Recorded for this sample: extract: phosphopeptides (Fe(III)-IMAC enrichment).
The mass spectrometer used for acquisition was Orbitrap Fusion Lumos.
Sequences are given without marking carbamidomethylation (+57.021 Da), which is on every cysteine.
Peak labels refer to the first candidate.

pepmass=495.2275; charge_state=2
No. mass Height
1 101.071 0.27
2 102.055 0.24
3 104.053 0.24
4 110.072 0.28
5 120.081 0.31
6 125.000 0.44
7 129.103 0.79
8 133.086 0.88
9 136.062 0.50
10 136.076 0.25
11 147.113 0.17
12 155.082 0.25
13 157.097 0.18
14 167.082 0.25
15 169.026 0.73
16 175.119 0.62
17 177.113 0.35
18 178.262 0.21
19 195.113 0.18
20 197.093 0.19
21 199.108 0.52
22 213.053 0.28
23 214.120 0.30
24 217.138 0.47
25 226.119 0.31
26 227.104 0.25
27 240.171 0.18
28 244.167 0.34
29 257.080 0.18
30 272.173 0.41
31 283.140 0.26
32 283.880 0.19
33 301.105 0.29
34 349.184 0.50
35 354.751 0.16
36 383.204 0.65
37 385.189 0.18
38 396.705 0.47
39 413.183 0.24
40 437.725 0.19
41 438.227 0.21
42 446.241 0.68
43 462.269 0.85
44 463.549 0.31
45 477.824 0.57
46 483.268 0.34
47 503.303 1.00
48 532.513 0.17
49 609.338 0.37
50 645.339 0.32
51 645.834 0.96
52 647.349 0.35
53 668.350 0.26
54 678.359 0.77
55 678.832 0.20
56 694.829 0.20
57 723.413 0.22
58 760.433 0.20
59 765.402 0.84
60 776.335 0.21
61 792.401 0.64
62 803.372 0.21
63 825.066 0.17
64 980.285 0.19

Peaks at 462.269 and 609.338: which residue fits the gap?
The interval measures 147.069 and matches phenylalanine (F), residue mass 147.068.

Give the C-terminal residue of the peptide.
Arginine, written R.

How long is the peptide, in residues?
Peptide length = 8 residues.

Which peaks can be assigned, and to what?
y4: 462.269
y6-H3PO4: 678.359
p-H3PO4(2+): 446.241
y7-H3PO4: 792.401
y1: 175.119
y3: 349.184
y7-H3PO4(2+): 396.705
y5: 609.338
immonium F: 120.081
b2: 214.120
b3-H3PO4: 283.140
y6: 776.335
b2-NH3: 197.093

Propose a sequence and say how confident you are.
1. VNS(+79.97)FLSSR 0.99

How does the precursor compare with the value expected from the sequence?
The expected m/z is 495.2262, making the error +2.6 ppm.

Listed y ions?
y1, y3, y4, y5 and y6.

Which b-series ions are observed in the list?
b2.